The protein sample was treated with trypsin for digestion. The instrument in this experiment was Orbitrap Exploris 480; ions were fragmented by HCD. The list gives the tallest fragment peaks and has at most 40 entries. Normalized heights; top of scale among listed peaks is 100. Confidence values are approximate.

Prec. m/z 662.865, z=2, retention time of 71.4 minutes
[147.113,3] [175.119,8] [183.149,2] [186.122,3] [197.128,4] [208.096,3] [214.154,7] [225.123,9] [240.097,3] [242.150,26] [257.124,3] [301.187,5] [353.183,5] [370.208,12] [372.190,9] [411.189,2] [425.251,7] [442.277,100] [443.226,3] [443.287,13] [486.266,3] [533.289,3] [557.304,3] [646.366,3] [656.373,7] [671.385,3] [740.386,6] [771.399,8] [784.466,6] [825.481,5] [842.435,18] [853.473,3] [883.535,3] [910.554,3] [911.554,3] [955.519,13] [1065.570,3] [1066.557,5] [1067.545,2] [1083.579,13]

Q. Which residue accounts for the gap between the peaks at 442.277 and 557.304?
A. That is a gap of 115.027, so it matches aspartate (D) (residue mass 115.027).

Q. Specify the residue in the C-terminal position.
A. R, that is, arginine.

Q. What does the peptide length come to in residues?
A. 12 residues.

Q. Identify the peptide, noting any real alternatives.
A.
1. LQQLADVDPGLR (confidence 99%)

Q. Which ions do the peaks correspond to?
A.
- 175.119: y1 +R
- 442.277: y4 +PGL
- 557.304: y5 +D
- 656.373: y6 +V
- 771.399: y7 +D
- 842.435: y8 +A
- 955.519: y9 +L
- 1083.579: y10 +Q
- 242.150: b2 +LQ
- 370.208: b3 +Q
- 425.251: y4-NH3
- 1065.570: y10-H2O
- 1066.557: y10-NH3
- 533.289: y10-H2O^2
- 225.123: b2-NH3
- 353.183: b3-NH3
- 214.154: a2
- 257.124: int QQ